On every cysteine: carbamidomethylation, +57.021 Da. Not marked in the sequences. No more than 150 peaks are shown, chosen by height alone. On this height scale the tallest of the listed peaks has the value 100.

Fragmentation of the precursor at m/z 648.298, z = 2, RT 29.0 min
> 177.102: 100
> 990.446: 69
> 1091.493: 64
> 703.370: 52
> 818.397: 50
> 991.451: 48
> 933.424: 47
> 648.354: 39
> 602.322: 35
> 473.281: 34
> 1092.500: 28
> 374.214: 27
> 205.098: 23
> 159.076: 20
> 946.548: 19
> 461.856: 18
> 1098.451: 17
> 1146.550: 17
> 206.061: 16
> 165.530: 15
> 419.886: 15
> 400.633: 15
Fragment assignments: 177.102 is a2, 990.446 is y9, 1091.493 is y10, 703.370 is y6, 818.397 is y7, 991.451 is y9 M+1, 933.424 is y8, 602.322 is y5, 473.281 is y4, 1092.500 is y10 M+1, 374.214 is y3, 205.098 is b2, 159.076 is int(TG)
Plausible peptides:
* GFTGDDTEVQAR [very high]
Formula: C53H82N16O22
Calculated monoisotopic mass: 1294.5790 Da
Explained intensity: 78%
Cleavages seen: 8 of 11

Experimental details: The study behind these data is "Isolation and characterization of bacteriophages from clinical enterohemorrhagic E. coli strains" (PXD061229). Phages purified on CsCl gradient, dialyzed, acetone precipitated, urea denatured, reduced/alkylated, C18 SPE cleanup, overnight trypsin digestion; nano-LC on C18 EasySpray column, 90 min gradient, DDA on Orbitrap Fusion Lumos. Conditions of this sample: organism: Escherichia phage; strain: phi315; material: CsCl-purified phage particles; shiga toxin gene: absent. The proteins were cleaved with trypsin. The spectra come from Orbitrap Fusion Lumos, and fragmentation was by HCD.